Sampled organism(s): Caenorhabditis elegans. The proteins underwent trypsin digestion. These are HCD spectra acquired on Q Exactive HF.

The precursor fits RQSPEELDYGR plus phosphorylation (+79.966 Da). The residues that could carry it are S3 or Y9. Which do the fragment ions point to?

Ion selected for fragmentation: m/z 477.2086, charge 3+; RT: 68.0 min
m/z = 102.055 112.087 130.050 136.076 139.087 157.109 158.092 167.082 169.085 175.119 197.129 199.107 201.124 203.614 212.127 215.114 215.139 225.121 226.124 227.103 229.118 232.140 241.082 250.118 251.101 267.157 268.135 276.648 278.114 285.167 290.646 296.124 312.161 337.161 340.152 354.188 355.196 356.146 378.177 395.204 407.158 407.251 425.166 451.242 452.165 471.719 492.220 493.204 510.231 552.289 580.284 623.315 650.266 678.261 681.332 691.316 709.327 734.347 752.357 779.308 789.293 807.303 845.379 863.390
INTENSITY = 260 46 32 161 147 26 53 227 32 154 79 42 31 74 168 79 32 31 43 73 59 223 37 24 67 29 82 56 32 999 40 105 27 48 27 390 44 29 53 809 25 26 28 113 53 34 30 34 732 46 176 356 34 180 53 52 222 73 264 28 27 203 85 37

Checked against y3 at 395.204, y4 at 510.231 and y5 at 623.315: S3 fits, no fit for Y9. The site of modification is S3; the peptide is RQS(ph)PEELDYGR.

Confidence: 99%
Assignments: {"y1": 175.119, "y2": 232.140, "y3": 395.204, "y4": 510.231, "y5": 623.315, "y5^2": 312.161, "y6": 752.357, "b2": 285.167, "b3": 452.165, "b5": 678.261, "b6": 807.303, "y1-18": 157.109, "y1-17": 158.092, "y2-17": 215.114, "y3-17": 378.177, "y4-18": 492.220, "y4-17": 493.204, "y6-18": 734.347, "y7-18": 863.390, "b2-18": 267.157, "b3-98": 354.188, "b4-98": 451.242, "b4-98^2": 226.124, "b5-98": 580.284, "b5-98^2": 290.646, "b6-98": 709.327, "b6-18": 789.293, "a5": 650.266, "a6": 779.308, "internal-PE-28": 199.107, "internal-LD-28": 201.124, "internal-PE": 227.103, "internal-LD": 229.118, "internal-PEE": 356.146, "immonium E": 102.055, "immonium R-17": 112.087, "immonium Y": 136.076}